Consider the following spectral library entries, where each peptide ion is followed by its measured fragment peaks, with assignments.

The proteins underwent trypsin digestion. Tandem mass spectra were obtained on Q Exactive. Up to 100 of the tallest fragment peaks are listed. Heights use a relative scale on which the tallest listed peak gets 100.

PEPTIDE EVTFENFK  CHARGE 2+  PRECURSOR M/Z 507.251
- mz 101.071 intensity 4
- mz 102.055 intensity 19 = a1
- mz 103.054 intensity 2
- mz 103.810 intensity 2
- mz 108.007 intensity 2
- mz 110.071 intensity 20
- mz 112.076 intensity 4
- mz 112.462 intensity 2
- mz 117.198 intensity 2
- mz 120.081 intensity 91 = Imm-F
- mz 122.241 intensity 2
- mz 127.605 intensity 3
- mz 129.102 intensity 37 = y1-H2O
- mz 130.086 intensity 29 = y1-NH3
- mz 131.081 intensity 2
- mz 133.340 intensity 2
- mz 138.091 intensity 9
- mz 139.466 intensity 2
- mz 139.479 intensity 2
- mz 146.032 intensity 3
- mz 147.112 intensity 29 = y1
- mz 153.074 intensity 3
- mz 155.118 intensity 5
- mz 156.101 intensity 9
- mz 157.097 intensity 3
- mz 159.076 intensity 3
- mz 160.636 intensity 2
- mz 173.128 intensity 3
- mz 175.107 intensity 5
- mz 177.102 intensity 2
- mz 177.526 intensity 2
- mz 183.112 intensity 81
- mz 185.117 intensity 3
- mz 186.998 intensity 2
- mz 197.230 intensity 2
- mz 197.249 intensity 2
- mz 200.139 intensity 5
- mz 201.123 intensity 100 = a2
- mz 203.117 intensity 3
- mz 207.113 intensity 2
- mz 208.344 intensity 3
- mz 211.107 intensity 14 = b2-H2O
- mz 216.134 intensity 3
- mz 218.149 intensity 4
- mz 220.426 intensity 4
- mz 221.106 intensity 2
- mz 221.128 intensity 33 = int TF-CO
- mz 226.083 intensity 2 = int EN-H2O
- mz 227.103 intensity 2
- mz 229.118 intensity 8 = b2
- mz 233.567 intensity 2
- mz 233.593 intensity 3
- mz 234.124 intensity 5
- mz 244.093 intensity 5 = int EN
- mz 247.944 intensity 3
- mz 249.123 intensity 6 = int TF
- mz 263.692 intensity 3
- mz 277.120 intensity 2 = int FE
- mz 280.988 intensity 4
- mz 294.183 intensity 2 = y2
- mz 300.004 intensity 3
- mz 300.043 intensity 2
- mz 312.156 intensity 4 = b3-H2O
- mz 321.063 intensity 6
- mz 344.418 intensity 11
- mz 344.455 intensity 2
- mz 363.165 intensity 2
- mz 370.363 intensity 2
- mz 370.417 intensity 7
- mz 378.165 intensity 2 = int TFE
- mz 391.155 intensity 6
- mz 391.206 intensity 4
- mz 392.209 intensity 4
- mz 399.413 intensity 4
- mz 399.472 intensity 3
- mz 408.223 intensity 19 = y3
- mz 413.218 intensity 9
- mz 432.022 intensity 4
- mz 442.217 intensity 2
- mz 468.787 intensity 3
- mz 474.287 intensity 2
- mz 492.207 intensity 4 = int TFEN
- mz 493.207 intensity 4
- mz 503.229 intensity 3
- mz 510.469 intensity 2
- mz 511.235 intensity 2
- mz 519.255 intensity 9 = y4-H2O
- mz 520.257 intensity 13
- mz 537.266 intensity 26 = y4
- mz 538.269 intensity 31
- mz 557.870 intensity 1
- mz 612.292 intensity 3
- mz 639.279 intensity 1
- mz 640.282 intensity 2
- mz 675.078 intensity 2
- mz 680.360 intensity 2
- mz 684.335 intensity 6 = y5
- mz 685.337 intensity 16
- mz 785.381 intensity 5 = y6
- mz 786.387 intensity 20
Confidence: almost certain

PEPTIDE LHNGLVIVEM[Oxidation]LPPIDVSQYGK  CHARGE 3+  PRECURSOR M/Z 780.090
- mz 101.071 intensity 2 = Imm-Q
- mz 102.055 intensity 6 = Imm-E
- mz 104.053 intensity 4 = Imm-M
- mz 110.072 intensity 4 = Imm-H
- mz 120.081 intensity 5
- mz 126.055 intensity 2
- mz 129.102 intensity 15 = y1-H2O
- mz 130.065 intensity 4
- mz 130.086 intensity 4 = y1-NH3
- mz 136.075 intensity 6 = Imm-Y
- mz 147.112 intensity 6 = y1
- mz 159.091 intensity 5
- mz 175.119 intensity 4
- mz 183.149 intensity 8 = int LP-CO
- mz 185.165 intensity 6 = int LV-CO
- mz 186.123 intensity 3 = y2-H2O
- mz 196.060 intensity 4
- mz 200.140 intensity 3
- mz 201.123 intensity 3 = int VE-CO
- mz 204.134 intensity 9 = y2
- mz 211.144 intensity 5 = int LP
- mz 213.087 intensity 4
- mz 213.160 intensity 6 = int LV
- mz 217.137 intensity 2
- mz 229.118 intensity 5 = int VE
- mz 233.132 intensity 4
- mz 248.023 intensity 2
- mz 251.150 intensity 4 = b2
- mz 259.075 intensity 2 = int EM[Oxidation]-H2O
- mz 272.176 intensity 3
- mz 277.086 intensity 5 = int EM[Oxidation]
- mz 300.108 intensity 2
- mz 321.169 intensity 3
- mz 344.534 intensity 3
- mz 358.142 intensity 5 = int VEM[Oxidation]-H2O
- mz 367.198 intensity 5 = y3
- mz 370.489 intensity 3
- mz 374.229 intensity 3 = b7++
- mz 376.153 intensity 14 = int VEM[Oxidation]
- mz 384.224 intensity 3 = int NGLV
- mz 390.170 intensity 3 = int EM[Oxidation]L
- mz 399.552 intensity 3
- mz 422.214 intensity 3 = b4
- mz 423.223 intensity 12 = int PPID
- mz 423.763 intensity 5 = b8++
- mz 424.214 intensity 2
- mz 432.176 intensity 2
- mz 488.285 intensity 6 = b9++
- mz 489.232 intensity 6
- mz 495.252 intensity 2 = y4
- mz 503.764 intensity 9 = y9++
- mz 507.301 intensity 3 = a5
- mz 512.271 intensity 2 = int PIDVS
- mz 514.342 intensity 8
- mz 521.283 intensity 2
- mz 522.291 intensity 6 = int PPIDV
- mz 535.298 intensity 10 = b5
- mz 552.289 intensity 72 = y10++
- mz 561.800 intensity 4 = b10++
- mz 562.294 intensity 2
- mz 582.285 intensity 11 = y5
- mz 594.798 intensity 2
- mz 601.349 intensity 4
- mz 606.370 intensity 3 = a6
- mz 609.325 intensity 3 = int PPIDVS
- mz 617.341 intensity 2 = b6-NH3
- mz 627.429 intensity 4
- mz 634.367 intensity 26 = b6
- mz 681.358 intensity 5 = y6
- mz 737.386 intensity 3
- mz 747.451 intensity 18 = b7
- mz 796.383 intensity 7 = y7
- mz 845.453 intensity 3
- mz 846.519 intensity 16 = b8
- mz 872.452 intensity 2
- mz 876.498 intensity 2
- mz 900.445 intensity 4
- mz 906.448 intensity 11
- mz 908.465 intensity 2
- mz 909.460 intensity 5 = y8
- mz 932.478 intensity 9
- mz 975.568 intensity 16 = b9
- mz 978.403 intensity 3
- mz 1006.518 intensity 26 = y9
- mz 1009.516 intensity 3
- mz 1019.539 intensity 2
- mz 1023.525 intensity 3
- mz 1045.565 intensity 6
- mz 1058.603 intensity 4 = b10-CH4SO
- mz 1085.560 intensity 5 = y10-H2O
- mz 1091.502 intensity 5
- mz 1103.571 intensity 100 = y10
- mz 1122.595 intensity 19 = b10
- mz 1171.681 intensity 4 = b11-CH4SO
- mz 1190.556 intensity 2
- mz 1201.677 intensity 2
- mz 1207.688 intensity 2 = a11
- mz 1216.660 intensity 3 = y11
- mz 1217.662 intensity 4 = b11-H2O
- mz 1235.678 intensity 8 = b11
Confidence: almost certain